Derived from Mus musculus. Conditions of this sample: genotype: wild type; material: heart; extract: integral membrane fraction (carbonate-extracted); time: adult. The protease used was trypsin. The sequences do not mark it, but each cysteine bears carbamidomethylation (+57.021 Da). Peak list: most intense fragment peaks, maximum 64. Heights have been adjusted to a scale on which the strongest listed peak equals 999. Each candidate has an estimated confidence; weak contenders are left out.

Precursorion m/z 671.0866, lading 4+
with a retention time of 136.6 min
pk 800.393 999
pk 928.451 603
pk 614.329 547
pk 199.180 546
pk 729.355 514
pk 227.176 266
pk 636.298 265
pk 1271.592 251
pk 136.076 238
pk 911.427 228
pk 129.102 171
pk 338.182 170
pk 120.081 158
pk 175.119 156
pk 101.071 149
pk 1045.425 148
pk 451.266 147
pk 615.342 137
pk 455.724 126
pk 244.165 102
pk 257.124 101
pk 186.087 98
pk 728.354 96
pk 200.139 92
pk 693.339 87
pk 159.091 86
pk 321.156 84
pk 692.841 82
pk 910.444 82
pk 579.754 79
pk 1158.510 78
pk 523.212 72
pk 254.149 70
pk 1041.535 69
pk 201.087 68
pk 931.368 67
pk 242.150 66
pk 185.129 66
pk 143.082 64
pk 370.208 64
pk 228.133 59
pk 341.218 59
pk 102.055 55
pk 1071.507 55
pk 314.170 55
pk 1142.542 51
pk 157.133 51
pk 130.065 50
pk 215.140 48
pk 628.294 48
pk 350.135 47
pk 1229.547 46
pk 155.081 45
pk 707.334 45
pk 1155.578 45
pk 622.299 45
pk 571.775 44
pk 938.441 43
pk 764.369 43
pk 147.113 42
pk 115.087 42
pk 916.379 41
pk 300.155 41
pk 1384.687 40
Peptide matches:
  LLNN(+0.98)GDKWEAEIAANIQADYLYR: 90%
PTMs: deamidation on N4; Theoretical neutral mass: 2680.3133 Da; Intensity explained: 81%; From protein: NADH dehydrogenase [ubiquinone] iron-sulfur protein 8, mitochondrial (Ndufs8, Q8K3J1); Position in protein: 190-212; Organism: Mus musculus; Neutral mass: 2680.317 Da; Residues the ladder does not order: N4-D6, K7-E9
Fragment matches:
pk 800.393 999 "y6"
pk 928.451 603 "y7"
pk 614.329 547 "y4"
pk 199.180 546 "a2"
pk 729.355 514 "y5"
pk 227.176 266 "b2"
pk 636.298 265 "b11^2+"
pk 1271.592 251 "b11"
pk 136.076 238 "Y immonium"
pk 911.427 228 "y7-17"
pk 129.102 171 "n/a"
pk 338.182 170 "y2"
pk 120.081 158 "n/a"
pk 175.119 156 "y1"
pk 101.071 149 "Q immonium"
pk 1045.425 148 "n/a"
pk 451.266 147 "y3"
pk 615.342 137 "n/a"
pk 455.724 126 "y7-18^2+"
pk 244.165 102 "n/a"
pk 257.124 101 "internal-AAN"
pk 186.087 98 "internal-AN"
pk 728.354 96 "b13^2+"
pk 200.139 92 "internal-LN-28"
pk 693.339 87 "b12^2+ isotope"
pk 159.091 86 "W immonium"
pk 321.156 84 "y2-17"
pk 692.841 82 "b12^2+"
pk 910.444 82 "y7-18"
pk 579.754 79 "n/a"
pk 1158.510 78 "n/a"
pk 523.212 72 "n/a"
pk 254.149 70 "n/a"
pk 1041.535 69 "y8"
pk 201.087 68 "internal-EA"
pk 931.368 67 "n/a"
pk 242.150 66 "internal-IQ"
pk 185.129 66 "internal-IA"
pk 143.082 64 "internal-AA"
pk 370.208 64 "internal-IAAN"
pk 228.133 59 "internal-LN"
pk 341.218 59 "b3"
pk 102.055 55 "E immonium"
pk 1071.507 55 "b9"
pk 314.170 55 "internal-AEI"
pk 1142.542 51 "b10"
pk 157.133 51 "internal-IA-28"
pk 130.065 50 "n/a"
pk 215.140 48 "n/a"
pk 628.294 48 "b6"
pk 350.135 47 "internal-ADY"
pk 1229.547 46 "n/a"
pk 155.081 45 "n/a"
pk 707.334 45 "n/a"
pk 1155.578 45 "y9"
pk 622.299 45 "n/a"
pk 571.775 44 "b10^2+"
pk 938.441 43 "n/a"
pk 764.369 43 "n/a"
pk 147.113 42 "n/a"
pk 115.087 42 "internal-AA-28"
pk 916.379 41 "n/a"
pk 300.155 41 "n/a"
pk 1384.687 40 "n/a"